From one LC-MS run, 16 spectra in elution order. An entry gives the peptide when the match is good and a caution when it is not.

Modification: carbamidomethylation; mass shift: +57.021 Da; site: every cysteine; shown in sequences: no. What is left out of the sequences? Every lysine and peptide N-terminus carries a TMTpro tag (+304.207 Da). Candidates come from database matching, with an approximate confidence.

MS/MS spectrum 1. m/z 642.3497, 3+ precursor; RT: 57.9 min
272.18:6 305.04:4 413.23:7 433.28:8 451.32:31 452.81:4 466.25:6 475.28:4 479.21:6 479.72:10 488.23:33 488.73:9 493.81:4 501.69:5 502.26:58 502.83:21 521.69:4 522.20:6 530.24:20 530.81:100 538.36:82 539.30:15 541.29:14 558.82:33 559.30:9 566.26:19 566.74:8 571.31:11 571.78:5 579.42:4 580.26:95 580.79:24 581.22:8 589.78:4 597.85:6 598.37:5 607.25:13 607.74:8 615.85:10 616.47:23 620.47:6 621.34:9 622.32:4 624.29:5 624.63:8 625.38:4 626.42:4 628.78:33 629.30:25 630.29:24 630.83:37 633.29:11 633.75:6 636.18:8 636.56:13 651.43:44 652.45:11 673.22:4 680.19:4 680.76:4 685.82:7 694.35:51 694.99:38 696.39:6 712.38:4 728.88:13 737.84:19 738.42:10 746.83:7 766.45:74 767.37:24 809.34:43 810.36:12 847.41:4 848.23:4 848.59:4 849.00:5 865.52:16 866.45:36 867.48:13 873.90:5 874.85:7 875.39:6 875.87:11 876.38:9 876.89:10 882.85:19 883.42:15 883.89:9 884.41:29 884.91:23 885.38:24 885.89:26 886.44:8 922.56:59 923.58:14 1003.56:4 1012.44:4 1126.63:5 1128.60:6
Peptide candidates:
1. QFN[+0.9840]NGHGVDLSK - 0.45
2. QFNN[+0.9840]GHGVDLSK - 0.25
3. Q[+0.9840]FNNGHGVDLSK - 0.05
Ions assigned (best match): 451.32 y1, 502.26 b6++, 530.24 y7++, 538.36 y2, 539.30 y2 isotope, 558.82 y8++, 571.31 b8-H2O++, 580.79 b8++, 615.85 y9++, 628.78 b9-H2O++, 636.56 prec-H2O+++, 651.43 y3, 652.45 y3 isotope, 694.35 b10++, 728.88 b11-H2O++, 737.84 b11++ or y11-H2O++, 766.45 y4, 767.37 y4 isotope, 809.34 b4, 810.36 b4 isotope, 865.52 y5, 866.45 b5, 867.48 b5 isotope, 922.56 y6, 923.58 y6 isotope, 1003.56 b6

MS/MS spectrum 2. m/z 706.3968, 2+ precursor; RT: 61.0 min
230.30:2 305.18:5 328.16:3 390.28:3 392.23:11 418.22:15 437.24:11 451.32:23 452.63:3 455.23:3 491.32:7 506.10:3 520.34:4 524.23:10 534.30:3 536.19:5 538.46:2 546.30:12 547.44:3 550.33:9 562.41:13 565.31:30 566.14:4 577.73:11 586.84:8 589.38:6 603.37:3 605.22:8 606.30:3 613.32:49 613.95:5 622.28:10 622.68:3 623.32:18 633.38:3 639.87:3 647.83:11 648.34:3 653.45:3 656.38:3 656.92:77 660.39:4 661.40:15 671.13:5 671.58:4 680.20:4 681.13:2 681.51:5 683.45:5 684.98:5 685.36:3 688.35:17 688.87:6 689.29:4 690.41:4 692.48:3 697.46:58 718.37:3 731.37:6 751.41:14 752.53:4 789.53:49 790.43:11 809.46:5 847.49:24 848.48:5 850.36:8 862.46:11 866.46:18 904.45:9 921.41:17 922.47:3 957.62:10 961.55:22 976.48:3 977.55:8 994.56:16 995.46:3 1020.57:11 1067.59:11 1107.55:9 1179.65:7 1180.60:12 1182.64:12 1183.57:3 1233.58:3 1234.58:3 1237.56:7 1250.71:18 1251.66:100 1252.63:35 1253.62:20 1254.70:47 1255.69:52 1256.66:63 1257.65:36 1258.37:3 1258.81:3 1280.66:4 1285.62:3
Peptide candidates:
1. SVAVGEGYLGR - 0.99
Organism: Streptomyces formicae
Cleavage: one end was not made by the enzyme
Stretches of unproven order: G7-Y8, G10-R11
Ions assigned: 328.16 y3-NH3, 392.23 b1, 491.32 b2, 534.30 a3, 562.41 b3, 565.31 y5, 566.14 y5 isotope, 633.38 a4, 661.40 b4, 690.41 a5, 697.46 prec-H2O++, 718.37 b5, 751.41 y7, 752.53 y7 isotope, 847.49 b6, 848.48 b6 isotope, 850.36 y8, 904.45 b7 or y9-NH3, 921.41 y9, 922.47 y9 isotope, 1020.57 y10, 1067.59 b8, 1180.60 b9

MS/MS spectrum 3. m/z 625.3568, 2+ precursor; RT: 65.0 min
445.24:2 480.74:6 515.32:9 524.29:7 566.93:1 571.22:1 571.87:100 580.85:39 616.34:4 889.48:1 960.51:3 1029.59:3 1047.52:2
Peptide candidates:
1. SALQNAASIA - 0.90
Cleavage: one end was not made by the enzyme
Stretches of unproven order: S1-A6, I9-A10
Ions assigned: 445.24 b2-H2O, 616.34 prec-H2O++, 889.48 b6, 960.51 b7, 1029.59 b8-H2O, 1047.52 b8

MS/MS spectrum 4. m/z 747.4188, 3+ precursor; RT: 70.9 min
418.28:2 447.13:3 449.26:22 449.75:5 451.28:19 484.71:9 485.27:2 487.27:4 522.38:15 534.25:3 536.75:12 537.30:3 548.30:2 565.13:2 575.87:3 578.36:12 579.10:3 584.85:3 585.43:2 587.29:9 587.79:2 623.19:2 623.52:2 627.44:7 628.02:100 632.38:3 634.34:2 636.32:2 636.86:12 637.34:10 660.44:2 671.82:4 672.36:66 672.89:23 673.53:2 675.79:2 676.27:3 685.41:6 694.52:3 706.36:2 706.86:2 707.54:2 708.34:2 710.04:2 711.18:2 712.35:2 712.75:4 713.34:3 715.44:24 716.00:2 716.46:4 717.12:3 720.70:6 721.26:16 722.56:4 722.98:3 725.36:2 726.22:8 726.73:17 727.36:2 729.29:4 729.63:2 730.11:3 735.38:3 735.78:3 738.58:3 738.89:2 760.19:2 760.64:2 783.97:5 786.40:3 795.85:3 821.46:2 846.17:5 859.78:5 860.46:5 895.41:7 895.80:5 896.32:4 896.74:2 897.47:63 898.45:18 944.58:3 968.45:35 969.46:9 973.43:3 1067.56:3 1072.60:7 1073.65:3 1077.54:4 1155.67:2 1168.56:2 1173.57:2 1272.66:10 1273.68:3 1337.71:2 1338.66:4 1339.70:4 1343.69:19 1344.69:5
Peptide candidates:
1. TAGPN[+0.9840]GGLVTVAPDYAK - 0.75
Ions assigned: 449.26 a2 or y5++, 451.28 y1, 484.71 y6++, 522.38 y2, 534.25 b3, 536.75 b9++, 578.36 b10-H2O++, 584.85 y8++, 587.29 b10++, 628.02 b11-H2O++, 636.86 b11++, 672.36 b12++, 685.41 y3, 721.26 b13++, 786.40 b6-NH3, 860.46 b7, 897.47 y5, 898.45 y5 isotope, 968.45 y6, 969.46 y6 isotope, 973.43 b8, 1067.56 y7, 1072.60 b9, 1073.65 b9 isotope, 1168.56 y8, 1173.57 b10, 1272.66 b11, 1273.68 b11 isotope, 1343.69 b12, 1344.69 b12 isotope

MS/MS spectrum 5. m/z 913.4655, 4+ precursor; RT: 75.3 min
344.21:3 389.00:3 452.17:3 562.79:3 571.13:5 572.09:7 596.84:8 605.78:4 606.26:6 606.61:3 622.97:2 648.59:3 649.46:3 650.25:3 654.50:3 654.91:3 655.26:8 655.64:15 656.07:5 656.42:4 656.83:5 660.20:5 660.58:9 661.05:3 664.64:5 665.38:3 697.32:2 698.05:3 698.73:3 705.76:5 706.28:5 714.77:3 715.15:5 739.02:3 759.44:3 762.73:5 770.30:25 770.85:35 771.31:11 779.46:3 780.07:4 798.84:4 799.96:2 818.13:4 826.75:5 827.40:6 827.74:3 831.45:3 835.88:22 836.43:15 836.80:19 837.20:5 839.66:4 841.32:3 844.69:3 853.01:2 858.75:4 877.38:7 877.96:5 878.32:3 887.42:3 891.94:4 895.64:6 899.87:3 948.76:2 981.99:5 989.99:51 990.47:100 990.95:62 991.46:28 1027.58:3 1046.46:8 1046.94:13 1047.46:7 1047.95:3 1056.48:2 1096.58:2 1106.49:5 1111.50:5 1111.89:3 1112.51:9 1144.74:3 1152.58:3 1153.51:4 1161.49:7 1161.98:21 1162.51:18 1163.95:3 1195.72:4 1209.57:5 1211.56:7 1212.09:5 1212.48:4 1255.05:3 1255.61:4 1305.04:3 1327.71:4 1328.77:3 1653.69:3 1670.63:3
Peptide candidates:
1. FPVYDNTSVTEIPAGGTGPVVRPDGPTEGSTAR with an M+2 precursor - 0.85
2. FPVYDN[+0.9840]TSVTEIPAGGTGPVVRPDGPTEGSTAR with an M+1 precursor - 0.05
Organism: Streptomyces formicae
Stretches of unproven order: P2-V9, T10-I12, P13-P23, D24-R33
Ions assigned (best match): 452.17 b1, 660.58 y21+++, 835.88 b12++, 989.99 y21++, 990.47 y10, 1046.94 y22++ or b18-H2O++, 1161.98 y24++, 1327.71 b9, 1328.77 b9 isotope

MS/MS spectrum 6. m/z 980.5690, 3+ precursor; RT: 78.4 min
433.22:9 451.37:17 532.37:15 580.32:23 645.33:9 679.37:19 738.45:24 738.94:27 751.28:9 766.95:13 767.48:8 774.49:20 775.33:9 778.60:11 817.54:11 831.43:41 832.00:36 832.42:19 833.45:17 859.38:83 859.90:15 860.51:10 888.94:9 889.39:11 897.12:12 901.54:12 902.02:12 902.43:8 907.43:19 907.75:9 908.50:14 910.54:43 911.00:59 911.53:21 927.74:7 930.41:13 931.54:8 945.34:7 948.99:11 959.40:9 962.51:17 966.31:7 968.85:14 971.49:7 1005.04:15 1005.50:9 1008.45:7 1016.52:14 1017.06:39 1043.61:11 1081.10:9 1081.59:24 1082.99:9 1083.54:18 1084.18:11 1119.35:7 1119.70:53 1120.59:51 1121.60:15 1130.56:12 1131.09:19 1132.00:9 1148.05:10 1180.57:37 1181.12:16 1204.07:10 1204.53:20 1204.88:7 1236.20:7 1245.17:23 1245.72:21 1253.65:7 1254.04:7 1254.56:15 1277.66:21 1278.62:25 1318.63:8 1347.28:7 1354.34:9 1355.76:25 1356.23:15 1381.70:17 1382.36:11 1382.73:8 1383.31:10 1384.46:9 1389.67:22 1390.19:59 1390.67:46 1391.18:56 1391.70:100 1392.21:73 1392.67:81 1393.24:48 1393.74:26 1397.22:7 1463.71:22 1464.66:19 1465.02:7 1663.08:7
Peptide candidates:
1. QVIEGVLKGEGTPDEVVEK with an M+1 precursor - 0.99
Organism: Streptomyces formicae
Stretches of unproven order: G5-V6
Ions assigned: 433.22 b1, 451.37 y1, 532.37 b2, 580.32 y2, 645.33 b3, 679.37 y3, 738.45 b8++, 766.95 b9++, 774.49 b4, 775.33 b4 isotope, 778.60 y4, 832.00 b10++, 859.90 b11++, 907.43 y5, 911.00 b12++, 930.41 b6, 931.54 b6 isotope, 948.99 y12++, 959.40 b13++, 1005.04 y13++, 1017.06 b14++, 1043.61 b7, 1081.59 b15++, 1083.54 y15++, 1119.70 y7, 1131.09 b16++, 1148.05 y16++, 1180.57 b17++, 1204.53 y17++, 1254.04 y18++, 1277.66 y9, 1463.71 y11, 1464.66 y11 isotope

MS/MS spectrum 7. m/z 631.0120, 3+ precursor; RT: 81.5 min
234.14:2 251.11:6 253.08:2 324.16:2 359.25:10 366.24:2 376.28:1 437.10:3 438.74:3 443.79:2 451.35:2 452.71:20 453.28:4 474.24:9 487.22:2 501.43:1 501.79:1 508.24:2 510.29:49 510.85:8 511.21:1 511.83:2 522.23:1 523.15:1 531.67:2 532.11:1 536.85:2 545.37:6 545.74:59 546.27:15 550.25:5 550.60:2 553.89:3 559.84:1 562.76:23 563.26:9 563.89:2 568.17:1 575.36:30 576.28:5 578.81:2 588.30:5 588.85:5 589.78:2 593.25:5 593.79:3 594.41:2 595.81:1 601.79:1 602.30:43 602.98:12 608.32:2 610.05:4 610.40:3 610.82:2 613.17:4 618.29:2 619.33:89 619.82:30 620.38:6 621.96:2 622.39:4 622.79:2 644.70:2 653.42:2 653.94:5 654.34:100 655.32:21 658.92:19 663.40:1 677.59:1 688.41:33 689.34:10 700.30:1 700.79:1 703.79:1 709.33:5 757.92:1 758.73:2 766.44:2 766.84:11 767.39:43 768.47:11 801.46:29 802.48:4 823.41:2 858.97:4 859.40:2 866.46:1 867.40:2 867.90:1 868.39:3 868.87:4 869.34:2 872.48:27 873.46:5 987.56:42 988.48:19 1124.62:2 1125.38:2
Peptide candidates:
1. AYDIHDALLTDLAR - 0.99
Organism: Streptomyces formicae
Stretches of unproven order: A1-D3, L12-A13
Ions assigned: 359.25 y3, 452.71 b5++, 474.24 y4, 510.29 b6++, 545.74 b7++, 562.76 y10++, 575.36 y5, 576.28 y5 isotope, 602.30 b8++, 619.33 y11++, 654.34 b3, 655.32 b3 isotope, 658.92 b9++, 688.41 y6, 689.34 y6 isotope, 709.33 b10++, 766.84 b11++, 767.39 b4, 768.47 b4 isotope, 801.46 y7, 802.48 y7 isotope, 858.97 b13++, 872.48 y8, 873.46 y8 isotope, 987.56 y9, 988.48 y9 isotope, 1124.62 y10

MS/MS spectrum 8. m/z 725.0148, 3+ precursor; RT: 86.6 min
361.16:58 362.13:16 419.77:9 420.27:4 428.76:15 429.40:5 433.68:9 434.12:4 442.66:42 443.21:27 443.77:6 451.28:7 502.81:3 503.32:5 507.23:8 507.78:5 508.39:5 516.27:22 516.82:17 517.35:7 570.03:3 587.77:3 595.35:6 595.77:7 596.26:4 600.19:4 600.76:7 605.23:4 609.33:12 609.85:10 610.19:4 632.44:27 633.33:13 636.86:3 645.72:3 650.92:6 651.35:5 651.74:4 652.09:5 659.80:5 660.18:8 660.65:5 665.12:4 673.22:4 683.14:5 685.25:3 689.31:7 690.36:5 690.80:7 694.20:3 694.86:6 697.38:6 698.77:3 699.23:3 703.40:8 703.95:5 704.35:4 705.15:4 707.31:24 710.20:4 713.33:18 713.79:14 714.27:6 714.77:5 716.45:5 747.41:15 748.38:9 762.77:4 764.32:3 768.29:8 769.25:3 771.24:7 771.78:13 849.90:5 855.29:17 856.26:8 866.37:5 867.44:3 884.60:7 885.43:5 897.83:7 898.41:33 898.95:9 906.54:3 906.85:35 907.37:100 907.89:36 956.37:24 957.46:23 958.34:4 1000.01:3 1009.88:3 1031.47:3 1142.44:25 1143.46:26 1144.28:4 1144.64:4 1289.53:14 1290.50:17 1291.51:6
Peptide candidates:
1. LVDN[+0.9840]HFWTSYEDWR - 0.98
Organism: Streptomyces formicae
Stretches of unproven order: L1-D3, E11-D12
Ions assigned: 361.16 y2, 362.13 y2 isotope, 442.66 b5++, 516.27 b6++, 605.23 y4, 609.33 b7++, 632.44 b3, 633.33 b3 isotope, 660.18 b8++, 703.40 b9++, 713.79 y10++, 747.41 b4, 748.38 b4 isotope, 768.29 y5, 769.25 y5 isotope, 771.78 y11++, 855.29 y6, 856.26 y6 isotope, 898.41 b12-H2O++ or b12-NH3++, 907.37 b12++, 956.37 y7, 1000.01 b13++, 1031.47 b6, 1142.44 y8, 1289.53 y9

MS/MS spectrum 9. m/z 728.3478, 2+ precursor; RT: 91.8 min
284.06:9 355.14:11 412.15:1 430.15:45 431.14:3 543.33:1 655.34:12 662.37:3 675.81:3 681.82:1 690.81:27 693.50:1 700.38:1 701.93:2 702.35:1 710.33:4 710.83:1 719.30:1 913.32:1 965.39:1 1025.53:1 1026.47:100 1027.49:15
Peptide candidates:
1. WCFDIPGEAG - 0.85
Cleavage: one end was not made by the enzyme
Stretches of unproven order: W1-I5, P6-G10
Ions assigned: 412.15 y5-H2O, 430.15 y5, 431.14 y5 isotope, 1026.47 b5, 1027.49 b5 isotope

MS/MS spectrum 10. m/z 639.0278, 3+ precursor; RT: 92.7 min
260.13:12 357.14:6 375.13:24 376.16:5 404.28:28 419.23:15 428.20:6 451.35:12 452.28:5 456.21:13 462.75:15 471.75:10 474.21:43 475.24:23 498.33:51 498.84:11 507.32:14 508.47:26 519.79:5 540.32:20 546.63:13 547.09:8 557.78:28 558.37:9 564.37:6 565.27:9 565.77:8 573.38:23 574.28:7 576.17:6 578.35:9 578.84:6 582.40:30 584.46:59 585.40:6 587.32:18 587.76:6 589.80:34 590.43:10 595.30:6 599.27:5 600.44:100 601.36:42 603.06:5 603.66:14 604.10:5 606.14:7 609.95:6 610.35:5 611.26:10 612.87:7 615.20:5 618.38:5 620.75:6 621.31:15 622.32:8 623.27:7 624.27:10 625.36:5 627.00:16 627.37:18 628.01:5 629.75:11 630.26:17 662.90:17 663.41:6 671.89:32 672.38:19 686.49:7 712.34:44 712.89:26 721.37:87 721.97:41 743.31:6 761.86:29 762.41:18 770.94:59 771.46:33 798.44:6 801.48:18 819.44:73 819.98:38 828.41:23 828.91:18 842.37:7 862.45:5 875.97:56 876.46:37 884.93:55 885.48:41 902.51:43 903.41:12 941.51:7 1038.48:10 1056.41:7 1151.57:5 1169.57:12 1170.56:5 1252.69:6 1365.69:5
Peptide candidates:
1. VPVPTGSATDLVVDLQ - 0.99
Organism: Streptomyces formicae
Cleavage: one end was not made by the enzyme
Stretches of unproven order: P2-V3, P4-T5, G6-A8
Ions assigned: 260.13 y2, 357.14 y3-H2O, 375.13 y3, 376.16 y3 isotope, 404.28 b1, 456.21 y4-H2O, 474.21 y4, 498.33 b8-H2O++, 507.32 b8++, 557.78 b9++, 573.38 y5, 574.28 y5 isotope, 582.40 b3-H2O, 600.44 b3, 601.36 b3 isotope, 662.90 b11-H2O++, 671.89 b11++, 686.49 y6, 712.34 b12-H2O++, 721.37 b12++, 770.94 b13++, 798.44 b5, 801.48 y7, 819.44 b14-H2O++, 828.41 b14++, 875.97 b15-H2O++, 884.93 b15++, 902.51 y8, 903.41 y8 isotope

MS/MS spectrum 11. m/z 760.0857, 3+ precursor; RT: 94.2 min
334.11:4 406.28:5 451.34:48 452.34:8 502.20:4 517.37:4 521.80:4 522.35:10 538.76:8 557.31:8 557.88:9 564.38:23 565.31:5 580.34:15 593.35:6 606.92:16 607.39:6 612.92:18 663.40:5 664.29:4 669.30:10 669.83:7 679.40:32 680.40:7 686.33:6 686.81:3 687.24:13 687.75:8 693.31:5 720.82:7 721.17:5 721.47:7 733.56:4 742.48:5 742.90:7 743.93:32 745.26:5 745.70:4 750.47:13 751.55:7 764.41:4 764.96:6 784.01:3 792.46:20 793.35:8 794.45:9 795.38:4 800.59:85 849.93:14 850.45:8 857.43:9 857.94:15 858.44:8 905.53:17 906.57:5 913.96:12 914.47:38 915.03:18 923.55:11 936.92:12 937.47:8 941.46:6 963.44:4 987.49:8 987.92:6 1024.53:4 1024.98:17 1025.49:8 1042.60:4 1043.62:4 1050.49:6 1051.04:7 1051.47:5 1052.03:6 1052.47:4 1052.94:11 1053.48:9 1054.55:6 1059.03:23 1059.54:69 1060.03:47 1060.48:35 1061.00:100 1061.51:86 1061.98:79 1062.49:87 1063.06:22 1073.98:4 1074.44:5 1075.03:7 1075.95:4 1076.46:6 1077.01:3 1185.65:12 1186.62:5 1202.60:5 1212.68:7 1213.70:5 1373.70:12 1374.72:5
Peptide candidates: unassigned

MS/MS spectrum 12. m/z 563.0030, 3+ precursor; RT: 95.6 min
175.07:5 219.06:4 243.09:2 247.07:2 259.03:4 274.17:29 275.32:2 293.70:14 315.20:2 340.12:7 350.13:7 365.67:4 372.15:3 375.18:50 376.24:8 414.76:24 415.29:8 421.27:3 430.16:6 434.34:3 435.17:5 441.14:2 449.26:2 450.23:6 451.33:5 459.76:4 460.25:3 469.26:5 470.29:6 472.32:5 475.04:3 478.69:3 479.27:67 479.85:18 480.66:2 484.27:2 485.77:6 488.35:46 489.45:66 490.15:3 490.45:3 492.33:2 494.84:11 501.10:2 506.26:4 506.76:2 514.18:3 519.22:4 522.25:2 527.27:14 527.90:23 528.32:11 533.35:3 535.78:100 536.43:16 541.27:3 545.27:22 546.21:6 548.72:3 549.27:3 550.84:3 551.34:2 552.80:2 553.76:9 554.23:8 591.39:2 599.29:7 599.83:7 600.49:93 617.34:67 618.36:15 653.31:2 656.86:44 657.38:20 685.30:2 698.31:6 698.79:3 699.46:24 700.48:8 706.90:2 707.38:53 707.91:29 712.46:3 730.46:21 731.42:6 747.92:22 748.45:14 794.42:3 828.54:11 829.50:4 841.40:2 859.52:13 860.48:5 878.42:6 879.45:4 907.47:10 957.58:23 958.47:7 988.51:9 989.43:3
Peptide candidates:
1. ALPIEELELTVR - 0.99
Organism: Streptomyces formicae
Cleavage: one end was not made by the enzyme
Stretches of unproven order: A1-L2
Ions assigned: 175.07 y1, 274.17 y2, 293.70 b3++, 375.18 y3, 414.76 b5++, 479.27 b6++, 488.35 y4, 489.45 b2, 494.84 y8++, 535.78 b7++, 600.49 b8++, 617.34 y5, 618.36 y5 isotope, 657.38 b9++, 699.46 b4, 700.48 b4 isotope, 707.38 b10++, 730.46 y6, 731.42 y6 isotope, 747.92 b11-H2O++, 828.54 b5, 829.50 b5 isotope, 859.52 y7, 860.48 y7 isotope, 957.58 b6, 958.47 b6 isotope, 988.51 y8, 989.43 y8 isotope

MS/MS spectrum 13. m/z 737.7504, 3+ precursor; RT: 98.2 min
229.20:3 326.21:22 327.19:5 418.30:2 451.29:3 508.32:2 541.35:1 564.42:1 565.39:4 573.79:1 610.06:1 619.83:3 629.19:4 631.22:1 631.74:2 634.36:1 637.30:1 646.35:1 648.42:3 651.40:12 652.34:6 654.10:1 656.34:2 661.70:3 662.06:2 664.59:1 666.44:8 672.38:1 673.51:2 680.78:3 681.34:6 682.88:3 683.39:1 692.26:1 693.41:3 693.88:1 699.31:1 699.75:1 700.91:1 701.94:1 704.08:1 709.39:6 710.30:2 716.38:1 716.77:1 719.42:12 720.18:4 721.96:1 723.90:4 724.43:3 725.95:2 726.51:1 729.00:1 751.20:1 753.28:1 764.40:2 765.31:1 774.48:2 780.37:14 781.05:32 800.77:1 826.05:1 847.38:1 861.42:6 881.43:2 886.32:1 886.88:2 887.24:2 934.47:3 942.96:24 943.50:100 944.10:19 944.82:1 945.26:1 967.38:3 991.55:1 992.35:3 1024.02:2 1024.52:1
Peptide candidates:
1. REGSALTAEGGLLPDLPPL with an M+1 precursor - 0.85
Organism: Streptomyces formicae
Stretches of unproven order: R1-G10, G11-L12, P14-L16, P18-L19
Ions assigned: 229.20 y2, 326.21 y3, 651.40 y6, 652.34 y6 isotope, 723.90 b12++, 764.40 y7, 765.31 y7 isotope, 780.37 b13++, 934.47 y9, 943.50 b16++

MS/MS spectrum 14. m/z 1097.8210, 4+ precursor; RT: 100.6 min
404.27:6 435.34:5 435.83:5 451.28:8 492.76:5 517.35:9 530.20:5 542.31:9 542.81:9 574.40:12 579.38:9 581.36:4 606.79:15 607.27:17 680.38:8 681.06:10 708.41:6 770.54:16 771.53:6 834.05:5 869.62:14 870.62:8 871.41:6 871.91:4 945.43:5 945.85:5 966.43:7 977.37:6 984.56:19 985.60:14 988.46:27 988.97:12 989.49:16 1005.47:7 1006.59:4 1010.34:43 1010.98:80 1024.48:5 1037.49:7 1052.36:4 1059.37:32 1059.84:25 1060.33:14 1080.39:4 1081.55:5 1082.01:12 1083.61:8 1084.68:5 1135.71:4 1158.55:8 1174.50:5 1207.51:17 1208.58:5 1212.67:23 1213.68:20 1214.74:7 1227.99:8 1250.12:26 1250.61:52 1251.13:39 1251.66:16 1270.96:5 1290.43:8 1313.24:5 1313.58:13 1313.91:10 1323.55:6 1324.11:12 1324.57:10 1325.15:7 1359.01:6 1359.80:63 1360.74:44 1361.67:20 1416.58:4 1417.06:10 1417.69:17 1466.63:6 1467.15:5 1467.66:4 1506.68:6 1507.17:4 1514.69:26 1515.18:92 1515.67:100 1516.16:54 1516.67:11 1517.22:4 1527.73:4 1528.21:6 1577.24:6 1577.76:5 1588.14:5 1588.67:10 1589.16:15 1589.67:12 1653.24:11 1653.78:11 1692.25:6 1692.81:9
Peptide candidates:
1. VIGPVVDVEFPVDAM[+15.9949]PEIYNALHVQVDDPAEEGAK with an M+1 precursor - 0.85
2. VIGPVVDVEFPVDAM[+15.9949]PEIYN[+0.9840]ALHVQVDDPAEEGAK - 0.10
Organism: Streptomyces formicae
Stretches of unproven order: P4-V5, P11-V12, D13-A14, P16-D28, P29-E31, G33-A34
Ions assigned (best match): 404.27 b1, 451.28 y1, 517.35 b2, 574.40 b3, 579.38 y3, 708.41 y4, 770.54 b5, 771.53 b5 isotope, 869.62 b6, 870.62 b6 isotope, 984.56 b7, 985.60 b7 isotope, 988.46 y7-NH3, 1005.47 y7, 1006.59 y7 isotope, 1010.34 y25+++, 1059.37 y26+++, 1083.61 b8, 1084.68 b8 isotope, 1212.67 b9, 1213.68 b9 isotope, 1250.61 y20++, 1324.11 y21++, 1359.80 b10, 1360.74 b10 isotope, 1417.06 y23++, 1515.18 y25++, 1588.67 y26++, 1653.24 y27++

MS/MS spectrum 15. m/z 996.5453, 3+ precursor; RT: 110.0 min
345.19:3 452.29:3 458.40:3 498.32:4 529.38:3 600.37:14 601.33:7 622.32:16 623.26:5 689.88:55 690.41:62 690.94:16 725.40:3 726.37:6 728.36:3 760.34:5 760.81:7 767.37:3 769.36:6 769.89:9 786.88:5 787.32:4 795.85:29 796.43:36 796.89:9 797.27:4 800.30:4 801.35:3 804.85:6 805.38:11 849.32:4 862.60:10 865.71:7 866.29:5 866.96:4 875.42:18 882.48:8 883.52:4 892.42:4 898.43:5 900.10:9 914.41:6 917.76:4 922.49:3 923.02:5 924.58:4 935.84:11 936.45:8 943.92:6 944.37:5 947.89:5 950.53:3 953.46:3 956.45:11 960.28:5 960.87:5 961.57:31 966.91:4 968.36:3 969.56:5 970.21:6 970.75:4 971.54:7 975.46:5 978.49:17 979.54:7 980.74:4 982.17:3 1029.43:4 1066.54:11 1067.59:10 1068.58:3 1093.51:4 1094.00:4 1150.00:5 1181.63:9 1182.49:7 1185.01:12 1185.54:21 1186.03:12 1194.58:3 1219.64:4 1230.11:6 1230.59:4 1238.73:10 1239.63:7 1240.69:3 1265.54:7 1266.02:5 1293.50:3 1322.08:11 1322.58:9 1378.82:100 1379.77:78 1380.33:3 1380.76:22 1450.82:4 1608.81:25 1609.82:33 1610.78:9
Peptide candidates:
1. FGLPYLADGPDSAPPVDAVTVAALLGR with an M+1 precursor - 0.99
Organism: Streptomyces formicae
Stretches of unproven order: G2-L3, P4-Y5, L6-A7, P10-D11, P14-V21, L25-R27
Ions assigned: 345.19 y3, 452.29 b1, 458.40 y4, 529.38 y5, 600.37 y6, 601.33 y6 isotope, 622.32 b3, 623.26 b3 isotope, 689.88 y14++, 725.40 y15++, 795.85 b13-H2O++, 805.38 b13++, 875.42 y18++, 882.48 b5, 883.52 b5 isotope, 1066.54 b7, 1181.63 b8, 1182.49 b8 isotope, 1185.01 b21-H2O++, 1238.73 b9, 1322.08 b24++, 1378.82 y14, 1379.77 y14 isotope, 1450.82 b11, 1608.81 b13

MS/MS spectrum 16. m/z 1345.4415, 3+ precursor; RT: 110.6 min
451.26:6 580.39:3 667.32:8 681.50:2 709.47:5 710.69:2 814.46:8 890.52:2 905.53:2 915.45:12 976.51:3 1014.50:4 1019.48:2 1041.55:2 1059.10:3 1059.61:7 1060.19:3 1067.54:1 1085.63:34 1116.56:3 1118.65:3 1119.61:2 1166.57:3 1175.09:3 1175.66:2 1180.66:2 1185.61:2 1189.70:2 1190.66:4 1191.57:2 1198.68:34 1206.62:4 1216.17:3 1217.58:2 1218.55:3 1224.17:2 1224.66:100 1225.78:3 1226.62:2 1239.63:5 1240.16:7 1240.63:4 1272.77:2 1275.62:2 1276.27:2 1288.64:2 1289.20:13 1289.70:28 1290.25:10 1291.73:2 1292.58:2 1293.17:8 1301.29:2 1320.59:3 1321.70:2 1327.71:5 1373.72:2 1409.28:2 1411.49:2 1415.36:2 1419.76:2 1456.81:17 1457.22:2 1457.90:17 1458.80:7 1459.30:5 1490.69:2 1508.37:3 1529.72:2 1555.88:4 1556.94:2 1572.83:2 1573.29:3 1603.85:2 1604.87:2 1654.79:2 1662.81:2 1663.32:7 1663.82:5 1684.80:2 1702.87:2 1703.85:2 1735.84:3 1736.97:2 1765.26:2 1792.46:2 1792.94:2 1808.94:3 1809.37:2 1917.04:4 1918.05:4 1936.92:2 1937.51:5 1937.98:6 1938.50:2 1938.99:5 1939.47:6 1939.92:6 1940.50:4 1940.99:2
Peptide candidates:
1. ISGFPVATQ[+0.9840]DVALVVDKEVPAAVVEYYLK - 0.85
2. ISGFPVATQDVALVVDKEVPAAVVEYYLK with an M+1 precursor - 0.05
Organism: Streptomyces formicae
Stretches of unproven order: S2-A7, T8-V15, D16-K17, P20-V23, Y26-L28
Ions assigned (best match): 451.26 y1, 890.52 y4, 976.51 b7, 1019.48 y5, 1116.56 y14++, 1118.65 y6, 1119.61 y6 isotope, 1175.66 b17++, 1240.16 b18++, 1289.70 b19++, 1456.81 y10, 1508.37 b24++, 1555.88 y11, 1556.94 y11 isotope, 1572.83 b25++, 1792.46 b28++, 1808.94 y28++

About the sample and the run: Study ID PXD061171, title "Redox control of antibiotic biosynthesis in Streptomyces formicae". The sample was prepared from Streptomyces formicae. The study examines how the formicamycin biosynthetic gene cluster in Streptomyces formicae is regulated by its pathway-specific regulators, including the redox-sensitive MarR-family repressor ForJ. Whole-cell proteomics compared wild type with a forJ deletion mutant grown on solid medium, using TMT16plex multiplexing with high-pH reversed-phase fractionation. Recorded for this sample: material: whole-cell biomass; medium: SFM agar; time: 5 days growth. Peptides were produced with trypsin as the protease. Spectra were acquired by CID fragmentation; the instrument was Orbitrap Eclipse. Fragment tolerance: 0.5 m/z.